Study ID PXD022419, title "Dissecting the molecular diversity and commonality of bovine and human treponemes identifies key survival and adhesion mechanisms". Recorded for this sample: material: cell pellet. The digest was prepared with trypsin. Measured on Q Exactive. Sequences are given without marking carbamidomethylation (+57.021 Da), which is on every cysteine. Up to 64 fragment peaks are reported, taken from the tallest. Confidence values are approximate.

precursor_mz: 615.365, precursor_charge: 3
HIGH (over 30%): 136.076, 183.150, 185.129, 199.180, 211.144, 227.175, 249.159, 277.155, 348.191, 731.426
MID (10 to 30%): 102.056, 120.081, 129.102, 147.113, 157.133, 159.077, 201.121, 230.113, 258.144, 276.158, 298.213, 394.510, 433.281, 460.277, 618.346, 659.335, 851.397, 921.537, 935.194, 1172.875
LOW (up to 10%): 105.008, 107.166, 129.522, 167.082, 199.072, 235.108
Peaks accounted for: 102.056 -> immonium E; 129.102 -> y1-H2O; 136.076 -> immonium Y; 147.113 -> y1; 157.133 -> int AL-CO; 159.077 -> int SA; 183.150 -> int PL-CO; 185.129 -> int AL; 199.180 -> int LI-CO; 201.121 -> int LS; 211.144 -> int PL; 227.175 -> int LI; 230.113 -> int SAA; 235.108 -> int YA; 249.159 -> a2; 258.144 -> y2-H2O; 276.158 -> y2; 277.155 -> b2; 298.213 -> int ALI; 348.191 -> b3; 460.277 -> y4; 618.346 -> y6; 731.426 -> y7
Best candidate: LYALILSEPLISAAIEK
Certainty: highly likely
Molecular formula: C87H146N18O25 | Matched intensity: 80% | Protein match: Phosphoribosylformylglycinamidine synthase (FUT82_14720, A0AAE6M7T7) | Position in protein: 1047-1063 | Measured neutral mass: 1843.073 Da